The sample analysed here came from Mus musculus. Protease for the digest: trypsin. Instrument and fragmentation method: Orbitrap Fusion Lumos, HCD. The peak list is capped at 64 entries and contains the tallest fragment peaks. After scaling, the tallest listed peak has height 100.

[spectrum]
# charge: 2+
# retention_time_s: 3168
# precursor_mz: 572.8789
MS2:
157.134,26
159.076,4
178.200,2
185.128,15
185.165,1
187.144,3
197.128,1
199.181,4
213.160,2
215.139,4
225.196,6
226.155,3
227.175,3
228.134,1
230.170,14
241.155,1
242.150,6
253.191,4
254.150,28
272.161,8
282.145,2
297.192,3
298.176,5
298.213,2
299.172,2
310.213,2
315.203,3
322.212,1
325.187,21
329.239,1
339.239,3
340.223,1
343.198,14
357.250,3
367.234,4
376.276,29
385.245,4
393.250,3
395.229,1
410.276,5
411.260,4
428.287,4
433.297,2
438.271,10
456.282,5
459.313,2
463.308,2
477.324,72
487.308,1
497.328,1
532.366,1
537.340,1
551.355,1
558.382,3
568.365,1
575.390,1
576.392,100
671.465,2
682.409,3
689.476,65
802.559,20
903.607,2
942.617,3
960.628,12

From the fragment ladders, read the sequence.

The precursor's neutral mass is 1143.743 Da, given m/z 572.8789 and charge 2+.

With water plus a proton (19.018) as the starting point, the y ladder from the C-terminus reads:
y1 376.276: +357.258 = K(+229.16)
y2 477.324: +101.048 = T
y3 576.392: +99.068 = V
y4 689.476: +113.084 = L/I
y5 802.559: +113.083 = L/I
y6 903.607: +101.048 = T
y7 960.628: +57.021 = G
Between the last y ion and the whole peptide (MH+): 184.12 = a gap that could be A + L/I

b series, reading in from the N-terminus, initial value a proton (1.007):
b2 185.128: +184.121 = a gap that could be A + L/I
b3 242.150: +57.022 = G
b4 343.198: +101.048 = T
b5 456.282: +113.084 = L/I

What the steps support is [184.121 Da]GTLLVTK[+229.1629]; they leave the rest open. L is written for L/I.

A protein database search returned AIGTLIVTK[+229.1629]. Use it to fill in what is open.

184.121 Da is AI, whose residues add up to 184.121.
The peptide's calculated mass is 1143.743 Da.

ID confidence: high, 99%
Ions assigned: [(157.13, "a2"), (159.08, "GT internal"), (185.13, "b2"), (185.17, "IV-CO internal"), (187.14, "TL-CO internal"), (197.13, "TL-H2O internal"), (199.18, "LI-CO internal"), (213.16, "IV internal"), (215.14, "TL internal"), (227.18, "LI internal"), (230.17, "whole tag"), (242.15, "b3"), (254.15, "IGT-H2O internal"), (272.16, "IGT internal"), (315.20, "a4"), (325.19, "b4-H2O"), (343.20, "b4"), (376.28, "y1"), (385.25, "IGTL internal"), (428.29, "a5"), (438.27, "b5-H2O"), (456.28, "b5"), (459.31, "y2-H2O"), (477.32, "y2"), (551.36, "b6-H2O"), (558.38, "y3-H2O"), (576.39, "y3"), (671.47, "y4-H2O"), (689.48, "y4"), (802.56, "y5"), (903.61, "y6"), (942.62, "y7-H2O"), (960.63, "y7")]